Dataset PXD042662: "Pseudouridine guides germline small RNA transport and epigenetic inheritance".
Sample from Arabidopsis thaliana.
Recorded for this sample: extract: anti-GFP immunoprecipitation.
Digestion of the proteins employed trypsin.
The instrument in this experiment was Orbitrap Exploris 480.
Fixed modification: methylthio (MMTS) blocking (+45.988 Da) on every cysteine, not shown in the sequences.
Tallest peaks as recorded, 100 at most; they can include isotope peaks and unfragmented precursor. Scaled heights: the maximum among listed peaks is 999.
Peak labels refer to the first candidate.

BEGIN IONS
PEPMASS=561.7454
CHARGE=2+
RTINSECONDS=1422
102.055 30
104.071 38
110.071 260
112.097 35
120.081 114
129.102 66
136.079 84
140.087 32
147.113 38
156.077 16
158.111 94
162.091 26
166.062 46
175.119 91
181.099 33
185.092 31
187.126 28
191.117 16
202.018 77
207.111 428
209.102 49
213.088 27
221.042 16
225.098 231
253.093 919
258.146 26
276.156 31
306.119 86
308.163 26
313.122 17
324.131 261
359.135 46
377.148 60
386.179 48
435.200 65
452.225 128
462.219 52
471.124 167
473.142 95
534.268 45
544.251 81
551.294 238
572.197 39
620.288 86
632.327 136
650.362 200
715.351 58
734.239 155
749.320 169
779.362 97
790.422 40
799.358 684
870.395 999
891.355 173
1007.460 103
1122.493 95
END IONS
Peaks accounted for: 175.119 is y1 +R, 452.225 is y4 +GGY, 551.294 is y5 +V, 650.362 is y6 +V, 799.358 is y7 +C, 870.395 is y8 +A, 1007.460 is y9 +H, 253.093 is b2 +DH, 324.131 is b3 +A, 572.197 is b5 +CV, 435.200 is y4-NH3, 534.268 is y5-NH3, 306.119 is b3-H2O, 225.098 is a2, 209.102 is int(HA), 221.042 is int(AC), 110.071 is Imm-H
Proposed sequence: DHACVVGGYR (confidence 0.99)
Modified residues: only the fixed ones | Elemental formula: C46H71N15O14S2 | Calculated mass: 1121.4746 Da | Mass error: +1.4 ppm | Cleavages seen: 7 of 9 | Neutral mass: 1121.476 Da | Order taken from the database: G7-Y9